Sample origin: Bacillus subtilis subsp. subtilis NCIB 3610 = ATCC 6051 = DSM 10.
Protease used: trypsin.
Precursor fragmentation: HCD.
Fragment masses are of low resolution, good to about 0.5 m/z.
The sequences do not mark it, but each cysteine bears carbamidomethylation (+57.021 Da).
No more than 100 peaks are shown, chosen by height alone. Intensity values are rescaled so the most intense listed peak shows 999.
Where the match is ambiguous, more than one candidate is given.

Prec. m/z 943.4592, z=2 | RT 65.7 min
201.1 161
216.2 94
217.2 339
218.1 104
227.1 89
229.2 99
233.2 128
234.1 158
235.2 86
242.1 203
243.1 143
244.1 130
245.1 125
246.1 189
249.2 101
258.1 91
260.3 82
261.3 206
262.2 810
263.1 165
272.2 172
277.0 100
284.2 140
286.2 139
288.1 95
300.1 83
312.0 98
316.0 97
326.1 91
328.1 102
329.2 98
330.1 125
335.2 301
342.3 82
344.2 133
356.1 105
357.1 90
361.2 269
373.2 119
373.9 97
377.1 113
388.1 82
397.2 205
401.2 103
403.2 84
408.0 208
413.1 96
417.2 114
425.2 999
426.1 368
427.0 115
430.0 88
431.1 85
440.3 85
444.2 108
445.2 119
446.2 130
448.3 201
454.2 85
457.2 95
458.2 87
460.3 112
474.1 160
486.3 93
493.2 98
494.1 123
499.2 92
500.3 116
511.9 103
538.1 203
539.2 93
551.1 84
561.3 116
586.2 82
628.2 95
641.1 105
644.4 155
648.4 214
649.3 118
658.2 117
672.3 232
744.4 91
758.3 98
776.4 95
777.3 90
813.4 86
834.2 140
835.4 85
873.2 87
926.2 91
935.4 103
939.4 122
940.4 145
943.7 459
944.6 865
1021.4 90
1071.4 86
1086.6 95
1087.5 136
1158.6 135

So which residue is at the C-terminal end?
Lysine (K).

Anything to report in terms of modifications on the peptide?
Yes. Modification entry: oxidation on M1.

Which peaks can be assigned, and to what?
234.1 y2 +SK; 335.2 y3 +T; 448.3 y4 +L; 561.3 y5 +L; 648.4 y6 +S; 776.4 y7 +Q; 939.4 y8 +Y; 1086.6 y9 +F; 262.2 b2 +M[+15.9949]N; 425.2 b3 +Y; 538.1 b4 +L; 408.0 b3-NH3; 397.2 a3; 426.1 b3 iso1; 539.2 b4 iso1; 649.3 y6 iso1

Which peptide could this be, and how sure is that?
M[+15.9949]NYLFDFYQSLLTSK
Match confidence: 99%

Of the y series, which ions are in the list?
y2, y3, y4, y5, y6, y7, y8 and y9.

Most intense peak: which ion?
The peak at m/z 425.2 belongs to b3, i.e. the first 3 residues (MNY), charge 1+.

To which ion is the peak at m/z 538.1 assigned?
m/z 538.1 is due to b4, that is, the first 4 residues (MNYL), charge 1+.

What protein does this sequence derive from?
UPF0122 protein YlxM (ylxM, P37104), residues 9 to 23.